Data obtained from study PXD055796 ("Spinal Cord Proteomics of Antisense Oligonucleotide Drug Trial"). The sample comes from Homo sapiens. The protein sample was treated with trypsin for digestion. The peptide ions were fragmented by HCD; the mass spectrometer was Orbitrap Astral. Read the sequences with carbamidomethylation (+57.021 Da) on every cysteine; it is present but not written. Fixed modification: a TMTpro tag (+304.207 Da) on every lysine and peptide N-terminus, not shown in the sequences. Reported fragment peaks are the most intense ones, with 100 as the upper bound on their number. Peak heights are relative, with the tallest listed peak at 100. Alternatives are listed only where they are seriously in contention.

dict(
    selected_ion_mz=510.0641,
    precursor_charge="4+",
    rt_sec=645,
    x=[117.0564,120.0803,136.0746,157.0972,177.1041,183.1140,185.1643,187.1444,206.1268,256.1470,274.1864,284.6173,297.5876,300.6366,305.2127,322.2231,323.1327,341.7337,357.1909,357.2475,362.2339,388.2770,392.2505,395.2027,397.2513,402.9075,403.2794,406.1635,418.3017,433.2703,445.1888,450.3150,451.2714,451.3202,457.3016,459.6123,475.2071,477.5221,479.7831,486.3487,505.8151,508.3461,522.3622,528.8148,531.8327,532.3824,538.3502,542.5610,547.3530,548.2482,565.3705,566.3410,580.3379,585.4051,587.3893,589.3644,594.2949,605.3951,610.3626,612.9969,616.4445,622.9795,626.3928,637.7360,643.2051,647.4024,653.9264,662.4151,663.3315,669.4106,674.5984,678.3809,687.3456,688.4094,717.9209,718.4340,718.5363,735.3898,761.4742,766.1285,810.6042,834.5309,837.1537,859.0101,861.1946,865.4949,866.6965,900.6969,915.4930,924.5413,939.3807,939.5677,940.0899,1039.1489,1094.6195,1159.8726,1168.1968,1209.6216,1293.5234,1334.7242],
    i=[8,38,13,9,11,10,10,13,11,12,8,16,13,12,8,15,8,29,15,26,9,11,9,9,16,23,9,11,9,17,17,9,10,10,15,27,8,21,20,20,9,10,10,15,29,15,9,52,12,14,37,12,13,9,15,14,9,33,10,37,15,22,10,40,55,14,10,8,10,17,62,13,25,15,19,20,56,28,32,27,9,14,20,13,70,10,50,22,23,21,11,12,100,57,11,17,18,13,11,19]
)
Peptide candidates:
1. LPLHTLTSSTPVVLVR (strong)
Modifications: only the fixed ones | Theoretical neutral mass: 2036.2319 Da | Precursor mass error: -2.2 ppm | Intensity explained: 8% | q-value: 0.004 | Source protein: Transmembrane protein 11, mitochondrial (TMEM11, P17152) | Position in protein: 146-161 | Protein's organism: Homo sapiens | Order taken from the database: P2-S9, V13-L14, V15-R16
Fragment annotation:
- 274.1864: y(2)
- 305.2127: intact tag
- 341.7337: y(6) 2+
- 392.2505: y(7) 2+
- 418.3017: b(1)
- 486.3487: y(4)
- 505.8151: precursor-NH3 4+
- 531.8327: b(7)-H2O 2+
- 585.4051: y(5)
- 717.9209: b(11)-H2O 2+
- 939.5677: y(9)-H2O